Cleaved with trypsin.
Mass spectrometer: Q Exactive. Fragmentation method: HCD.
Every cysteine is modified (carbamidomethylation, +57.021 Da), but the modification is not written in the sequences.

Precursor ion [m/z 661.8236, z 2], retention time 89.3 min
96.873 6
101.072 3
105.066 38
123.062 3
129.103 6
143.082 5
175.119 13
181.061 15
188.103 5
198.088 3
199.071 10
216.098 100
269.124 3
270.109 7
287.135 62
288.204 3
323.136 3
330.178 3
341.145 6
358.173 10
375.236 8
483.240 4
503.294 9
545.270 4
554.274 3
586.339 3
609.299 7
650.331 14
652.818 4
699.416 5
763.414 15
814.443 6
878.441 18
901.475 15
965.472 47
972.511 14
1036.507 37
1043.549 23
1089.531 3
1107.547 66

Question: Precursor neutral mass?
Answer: (m/z − 1.00728) × 2 = 1321.633 Da.

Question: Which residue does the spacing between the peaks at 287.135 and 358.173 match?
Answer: Spacing 71.038 -> alanine (A), residue mass 71.037.

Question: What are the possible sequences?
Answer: SQAASDLM(+15.99)QSIR
Conf.: 0.99

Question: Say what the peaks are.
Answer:
mz,ion
216.098,b2
1107.547,y10
287.135,b3
965.472,y8
1036.507,y9
1043.549,y10-64
878.441,y7
901.475,y8-64
763.414,y6
650.331,y5
972.511,y9-64
175.119,y1
199.071,b2-17
358.173,b4
503.294,y4
375.236,y3
609.299,y11-18^2
270.109,b3-17
341.145,b4-17
814.443,y7-64
188.103,a2
143.082,internal AA
699.416,y6-64
652.818,precursor-18^2
545.270,y10-18^2
483.240,y8^2
101.072,imm. Q
198.088,b2-18
288.204,y2
554.274,y10^2
1089.531,y10-18
269.124,b3-18
330.178,a4